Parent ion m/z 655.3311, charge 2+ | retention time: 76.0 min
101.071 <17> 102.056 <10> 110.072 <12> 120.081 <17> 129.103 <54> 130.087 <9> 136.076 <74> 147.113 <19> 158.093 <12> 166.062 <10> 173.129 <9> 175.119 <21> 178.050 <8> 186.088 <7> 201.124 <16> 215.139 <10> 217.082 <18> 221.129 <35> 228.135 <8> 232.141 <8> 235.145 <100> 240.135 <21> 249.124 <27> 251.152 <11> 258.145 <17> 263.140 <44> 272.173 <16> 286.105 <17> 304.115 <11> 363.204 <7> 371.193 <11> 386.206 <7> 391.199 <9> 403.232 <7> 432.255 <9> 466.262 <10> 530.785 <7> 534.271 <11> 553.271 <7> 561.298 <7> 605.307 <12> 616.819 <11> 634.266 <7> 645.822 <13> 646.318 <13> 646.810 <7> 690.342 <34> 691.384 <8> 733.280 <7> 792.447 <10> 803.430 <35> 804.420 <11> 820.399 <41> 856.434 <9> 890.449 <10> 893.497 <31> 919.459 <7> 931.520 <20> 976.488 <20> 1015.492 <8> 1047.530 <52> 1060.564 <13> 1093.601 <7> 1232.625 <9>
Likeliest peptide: YVAGVSQAMQQK
Certainty: 90%
Modified residues: none; Chemical formula: C56H92N16O18S; Calculated mass: 1308.6496 Da; Share of listed intensity explained: 45%; Bond coverage: 8 of 11; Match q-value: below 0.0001; Observed mass: 1308.648 Da; Residues the ladder does not order: Y1-V2, S6-Q7
Fragment annotation:
101.071	Imm-Q
129.103	y1-H2O
130.087	y1-NH3
136.076	Imm-Y
147.113	y1
228.135	int. VAG
235.145	a2
258.145	y2-NH3
263.140	b2
363.204	a4
386.206	y3-NH3
391.199	b4
403.232	y3
534.271	y4
605.307	y5
820.399	y7
976.488	y9
1047.530	y10

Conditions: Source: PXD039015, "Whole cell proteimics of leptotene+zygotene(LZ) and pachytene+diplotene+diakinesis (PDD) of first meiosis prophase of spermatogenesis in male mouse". This sample is of Mus musculus origin. The proteins had been digested by trypsin. MS/MS on Q Exactive Plus, fragmentation by HCD.